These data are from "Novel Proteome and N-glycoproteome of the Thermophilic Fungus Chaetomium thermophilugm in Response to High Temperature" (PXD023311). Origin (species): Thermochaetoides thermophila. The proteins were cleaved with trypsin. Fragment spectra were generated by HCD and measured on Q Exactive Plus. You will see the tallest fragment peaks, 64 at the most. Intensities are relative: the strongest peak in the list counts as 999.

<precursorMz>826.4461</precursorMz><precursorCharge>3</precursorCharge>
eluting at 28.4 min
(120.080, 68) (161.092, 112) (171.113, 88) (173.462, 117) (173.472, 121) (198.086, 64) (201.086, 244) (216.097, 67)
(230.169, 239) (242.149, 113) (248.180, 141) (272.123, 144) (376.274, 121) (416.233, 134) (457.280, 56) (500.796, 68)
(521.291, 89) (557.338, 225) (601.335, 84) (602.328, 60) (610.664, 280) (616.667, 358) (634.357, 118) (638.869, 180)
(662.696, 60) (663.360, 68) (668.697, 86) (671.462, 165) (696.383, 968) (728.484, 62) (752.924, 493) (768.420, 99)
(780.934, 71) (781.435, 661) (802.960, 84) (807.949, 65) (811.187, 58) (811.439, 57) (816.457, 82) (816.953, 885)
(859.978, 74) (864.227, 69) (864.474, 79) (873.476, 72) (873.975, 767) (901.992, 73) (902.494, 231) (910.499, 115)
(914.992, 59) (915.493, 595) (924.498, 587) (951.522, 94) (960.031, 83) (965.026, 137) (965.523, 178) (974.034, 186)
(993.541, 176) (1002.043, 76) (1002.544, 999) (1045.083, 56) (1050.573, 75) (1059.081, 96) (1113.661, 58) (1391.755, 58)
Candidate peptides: {"[TMT6plex]-K[TMT6plex]YYSIYDLGANTVGLAEAA": "99%"}
Calculated mass: 2476.3255 Da
Precursor error: -3.7 ppm
Backbone bonds with an ion: 14 of 18
Protein: Aspartic-type endopeptidase-like protein (CTHT_0016370, G0S288)
Protein positions: 378-396
Species: Chaetomium thermophilum
Peak labels: 1002.544 = b14^2 | 696.383 = b7^2 | 816.953 = b10^2 | 873.975 = b11^2 | 781.435 = b9^2 | 915.493 = b12-18^2 | 924.498 = b12^2 | 752.924 = b8^2 | 201.086 = internal-AE | 230.169 = whole tag | 557.338 = b5^2 | 974.034 = b13^2 | 638.869 = b6^2 | 965.523 = b13-17^2 | 993.541 = b14-18^2 | 272.123 = y3-18 | 965.026 = b13-18^2 | 242.149 = internal-LGA | 161.092 = y2 | 1059.081 = b15^2 | 171.113 = internal-LG | 1050.573 = b15-17^2 | 500.796 = b4^2 | 216.097 = internal-NT | 807.949 = b10-18^2 | 198.086 = internal-NT-18 | 1113.661 = b5 | 1391.755 = b7 | 457.280 = b3^2